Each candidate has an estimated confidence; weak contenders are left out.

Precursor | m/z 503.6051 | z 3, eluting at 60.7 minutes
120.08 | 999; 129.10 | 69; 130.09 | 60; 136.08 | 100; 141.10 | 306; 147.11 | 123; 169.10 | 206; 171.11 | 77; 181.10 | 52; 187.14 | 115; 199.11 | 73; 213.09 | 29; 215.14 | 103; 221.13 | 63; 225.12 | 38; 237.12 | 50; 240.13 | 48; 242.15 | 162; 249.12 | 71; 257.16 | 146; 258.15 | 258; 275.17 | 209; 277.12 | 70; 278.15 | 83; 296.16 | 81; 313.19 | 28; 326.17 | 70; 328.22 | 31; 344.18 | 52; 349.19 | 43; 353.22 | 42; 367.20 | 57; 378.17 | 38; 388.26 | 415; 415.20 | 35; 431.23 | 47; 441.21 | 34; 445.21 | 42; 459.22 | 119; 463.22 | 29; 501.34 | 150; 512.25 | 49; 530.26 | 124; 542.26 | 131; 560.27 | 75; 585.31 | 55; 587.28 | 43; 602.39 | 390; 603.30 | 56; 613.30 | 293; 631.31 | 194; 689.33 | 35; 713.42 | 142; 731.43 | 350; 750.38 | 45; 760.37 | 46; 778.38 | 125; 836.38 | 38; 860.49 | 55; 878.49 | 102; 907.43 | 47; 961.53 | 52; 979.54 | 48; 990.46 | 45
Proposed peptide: APPTYTFETIIQK (0.98)
Modified residues: none; Molecular formula: C71H109N15O21; Monoisotopic mass: 1507.7922 Da; Precursor error: +0.8 ppm; Cleavages seen: 10 of 12; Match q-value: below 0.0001; Protein match: Beta-lactamase-related domain-containing protein (SMACR_00017, A0A8S8ZJY4); Residues: 99-111; Measured neutral mass: 1507.793 Da; Order not shown by the fragments: A1-P2, P3-T4
Assigned peaks: 120.08: Imm-F, 129.10: y1-H2O, 130.09: y1-NH3, 136.08: Imm-Y, 141.10: a2, 147.11: y1, 169.10: b2, 171.11: int PT-CO, 181.10: int PT-H2O, 187.14: int TI-CO, 199.11: int PT, 215.14: int TI, 221.13: int TF-CO, 242.15: int IQ, 249.12: int TF, 257.16: y2-H2O, 258.15: y2-NH3, 275.17: y2, 277.12: int FE, 278.15: int PPT-H2O, 296.16: int PPT, 328.22: int TII, 349.19: b4-H2O, 367.20: b4, 378.17: int TFE, 388.26: y3, 459.22: int PPTY, 463.22: int PTYT, 501.34: y4, 512.25: b5-H2O, 530.26: b5, 560.27: int PPTYT, 602.39: y5, 613.30: b6-H2O, 631.31: b6, 713.42: y6-H2O, 731.43: y6, 750.38: a7, 760.37: b7-H2O, 778.38: b7, 860.49: y7-H2O, 878.49: y7, 907.43: b8, 961.53: y8-H2O, 979.54: y8, 990.46: b9-H2O

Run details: The sample material stems from Sordaria macrospora. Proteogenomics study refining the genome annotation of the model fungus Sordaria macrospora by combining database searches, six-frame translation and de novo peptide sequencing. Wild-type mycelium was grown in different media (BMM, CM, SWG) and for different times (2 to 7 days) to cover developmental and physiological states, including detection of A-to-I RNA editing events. Sample conditions: strain: R19027 (wild type); genotype: wild type; genome: PRJNA391581; material: mycelium; time: 7 days; medium: BMM liquid medium; method: trypsin digestion, pH 8. Digestion protease: trypsin.